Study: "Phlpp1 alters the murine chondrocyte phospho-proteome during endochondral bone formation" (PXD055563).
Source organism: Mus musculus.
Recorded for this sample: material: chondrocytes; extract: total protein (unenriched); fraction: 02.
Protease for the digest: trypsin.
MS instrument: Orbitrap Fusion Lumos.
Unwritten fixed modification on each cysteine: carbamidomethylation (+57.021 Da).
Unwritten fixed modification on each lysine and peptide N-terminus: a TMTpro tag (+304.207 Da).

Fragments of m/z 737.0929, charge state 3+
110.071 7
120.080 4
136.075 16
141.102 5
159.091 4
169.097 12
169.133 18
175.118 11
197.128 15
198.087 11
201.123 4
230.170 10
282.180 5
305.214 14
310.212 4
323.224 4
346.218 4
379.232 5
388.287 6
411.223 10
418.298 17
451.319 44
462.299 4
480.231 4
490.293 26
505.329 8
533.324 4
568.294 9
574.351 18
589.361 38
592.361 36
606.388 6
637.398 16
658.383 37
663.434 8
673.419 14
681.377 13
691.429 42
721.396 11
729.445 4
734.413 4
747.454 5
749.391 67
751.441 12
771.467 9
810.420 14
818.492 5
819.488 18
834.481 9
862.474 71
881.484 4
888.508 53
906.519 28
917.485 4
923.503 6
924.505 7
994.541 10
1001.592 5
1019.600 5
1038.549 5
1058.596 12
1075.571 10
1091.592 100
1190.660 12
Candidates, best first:
  ISSVQSIVPALEIANAHR [0.99]
Modifications: only the fixed ones
Elemental formula: C91[13C]7H166N26[15N]2O29
Error: +0.8 ppm
Bond coverage: 14 of 17
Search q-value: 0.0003
Protein: 60 kDa heat shock protein, mitochondrial (Hspd1, P63038)
Observed mass: 2208.257 Da
Matched peaks: imm H at 110.071, PA-CO internal at 141.102, PA internal at 169.097, VP-CO internal at 169.133, y1 at 175.118, VP internal at 197.128, SI internal at 201.123, PAL internal at 282.180, tag ion at 305.214, IVP internal at 310.212, PALE internal at 411.223, b1 at 418.298, y4-NH3 at 480.231, b2 at 505.329, y5 at 568.294, b3-H2O at 574.351, b3 at 592.361, a4 at 663.434, b4-H2O at 673.419, y6 at 681.377, b4 at 691.429, y7 at 810.420, b5 at 819.488, b6-H2O at 888.508, b6 at 906.519, y8 at 923.503, y9 at 994.541, b7-H2O at 1001.592, b7 at 1019.600, y10 at 1091.592, y11 at 1190.660